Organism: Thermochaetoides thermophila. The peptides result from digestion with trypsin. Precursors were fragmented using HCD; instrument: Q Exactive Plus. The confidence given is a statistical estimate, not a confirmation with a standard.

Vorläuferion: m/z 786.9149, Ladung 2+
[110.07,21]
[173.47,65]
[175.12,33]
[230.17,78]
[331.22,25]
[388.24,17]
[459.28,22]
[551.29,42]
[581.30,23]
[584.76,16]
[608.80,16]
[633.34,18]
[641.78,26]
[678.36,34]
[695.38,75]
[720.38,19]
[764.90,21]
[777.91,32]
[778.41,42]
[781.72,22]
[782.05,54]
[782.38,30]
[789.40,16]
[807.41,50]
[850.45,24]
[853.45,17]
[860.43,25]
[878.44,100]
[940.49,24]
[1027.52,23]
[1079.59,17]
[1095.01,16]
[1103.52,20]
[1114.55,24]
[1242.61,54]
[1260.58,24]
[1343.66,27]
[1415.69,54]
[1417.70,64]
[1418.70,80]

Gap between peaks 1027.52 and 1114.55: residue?
Delta = 87.03; match: serine (S) (residue mass 87.03).

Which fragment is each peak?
[(175.12, "y1"), (695.38, "y7"), (853.45, "y9"), (940.49, "y10"), (1027.52, "y11"), (1114.55, "y12"), (1242.61, "y14"), (331.22, "b1"), (388.24, "b2"), (459.28, "b3"), (633.34, "b5"), (720.38, "b6"), (807.41, "b7"), (878.44, "b8"), (581.30, "y6-NH3"), (678.36, "y7-NH3"), (789.40, "b7-H2O"), (860.43, "b8-H2O"), (777.91, "parent-H2O 2+"), (230.17, "whole tag"), (778.41, "parent-H2O 2+ isotope")]

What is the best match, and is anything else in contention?
(+229.16)-TGASSSSAPPPGTAR, probability 0.99

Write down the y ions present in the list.
y1, y7, y9, y10, y11, y12 and y14.

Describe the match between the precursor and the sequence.
Since the calculated m/z is 786.9126, the error works out to +2.9 ppm.

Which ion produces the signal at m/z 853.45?
For m/z 853.45, the assignment is y9: the last 9 residues (SAPPPGTAR), charge 1+.

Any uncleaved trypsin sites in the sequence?
No missed sites.